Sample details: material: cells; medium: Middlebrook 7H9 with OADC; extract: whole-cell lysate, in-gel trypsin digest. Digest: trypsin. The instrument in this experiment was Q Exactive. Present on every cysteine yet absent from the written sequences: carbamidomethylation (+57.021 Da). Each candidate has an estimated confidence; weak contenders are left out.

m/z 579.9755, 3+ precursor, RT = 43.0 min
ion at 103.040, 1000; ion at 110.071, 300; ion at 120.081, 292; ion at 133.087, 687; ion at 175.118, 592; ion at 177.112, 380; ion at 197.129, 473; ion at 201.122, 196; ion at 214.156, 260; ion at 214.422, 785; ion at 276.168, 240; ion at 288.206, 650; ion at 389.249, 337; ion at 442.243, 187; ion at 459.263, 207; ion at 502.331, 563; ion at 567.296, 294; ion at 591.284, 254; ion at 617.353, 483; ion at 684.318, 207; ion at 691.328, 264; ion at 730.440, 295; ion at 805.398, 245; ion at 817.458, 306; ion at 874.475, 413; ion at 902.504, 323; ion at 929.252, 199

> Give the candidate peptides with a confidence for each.
QLTEHVQGDIDLITR (99%)

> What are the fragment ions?
| m/z | ion |
|---|---|
| 175.12 | y1 |
| 502.33 | y4 |
| 617.35 | y5 |
| 389.25 | y3 |
| 110.07 | imm. H |
| 730.44 | y6 |
| 691.33 | b6-NH3 |
| 214.16 | a2 |
| 591.28 | b5-H2O |
| 276.17 | y2 |

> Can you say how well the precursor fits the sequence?
The mass error is -0.6 ppm, as the calculated m/z is 579.9758.

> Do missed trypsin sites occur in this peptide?
None were missed.

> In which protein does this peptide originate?
Iron-dependent repressor IdeR (ideR, P9WMH1), residues 169 to 183.